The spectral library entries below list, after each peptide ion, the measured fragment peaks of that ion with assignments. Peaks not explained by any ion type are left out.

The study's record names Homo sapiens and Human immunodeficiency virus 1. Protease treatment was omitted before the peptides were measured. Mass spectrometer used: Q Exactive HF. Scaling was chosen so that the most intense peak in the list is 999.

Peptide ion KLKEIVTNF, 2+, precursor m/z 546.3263
m/z:84.081, int:999, assignment:Imm-K-NH3
m/z:120.081, int:911, assignment:Imm-F
m/z:86.097, int:775, assignment:Imm-L/I
m/z:166.087, int:294, assignment:y1
m/z:280.129, int:250, assignment:y2
m/z:84.045, int:238, assignment:Imm-E-H2O
m/z:711.477, int:214, assignment:b6
m/z:263.103, int:198, assignment:y2-NH3
m/z:1091.646, int:180, assignment:precursor
m/z:812.524, int:169, assignment:b7
m/z:683.482, int:142, assignment:a6
m/z:909.542, int:127, assignment:b8-NH3
m/z:102.055, int:95, assignment:Imm-E
m/z:612.409, int:92, assignment:b5
m/z:381.177, int:88, assignment:y3
m/z:794.514, int:82, assignment:b7-H2O
m/z:364.151, int:74, assignment:y3-NH3
m/z:242.187, int:65, assignment:b2
m/z:584.413, int:55, assignment:a5
m/z:784.528, int:49, assignment:a7
m/z:481.313, int:41, assignment:b4-H2O
m/z:463.788, int:39, assignment:b8++
m/z:262.119, int:39, assignment:y2-H2O
m/z:370.282, int:36, assignment:b3
Probability: 0.99

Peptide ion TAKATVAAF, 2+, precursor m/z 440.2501
m/z:166.086, int:999, assignment:y1
m/z:120.081, int:644, assignment:Imm-F
m/z:237.124, int:242, assignment:y2
m/z:72.081, int:176, assignment:Imm-V
m/z:84.081, int:154, assignment:Imm-K-NH3
m/z:643.378, int:92, assignment:b7
m/z:625.367, int:62, assignment:b7-H2O
m/z:572.340, int:59, assignment:b6
m/z:143.081, int:59, assignment:internal-AA
m/z:145.097, int:59, assignment:a2
m/z:372.224, int:58, assignment:b4
m/z:173.092, int:54, assignment:b2
m/z:615.381, int:52, assignment:a7
m/z:115.087, int:48, assignment:internal-AA-CO
m/z:74.060, int:37, assignment:a1
m/z:343.198, int:35, assignment:internal-ATVA
m/z:544.345, int:29, assignment:a6
m/z:201.123, int:23, assignment:internal-TV
m/z:554.330, int:22, assignment:b6-H2O
m/z:714.415, int:21, assignment:b8
m/z:400.256, int:21, assignment:internal-KATV
m/z:301.187, int:17, assignment:b3
m/z:473.272, int:17, assignment:b5
m/z:696.404, int:16, assignment:b8-H2O
m/z:200.140, int:15, assignment:internal-AK
m/z:271.176, int:13, assignment:internal-AKA
m/z:171.113, int:13, assignment:internal-VA
m/z:143.118, int:12, assignment:internal-VA-CO
Probability: 0.99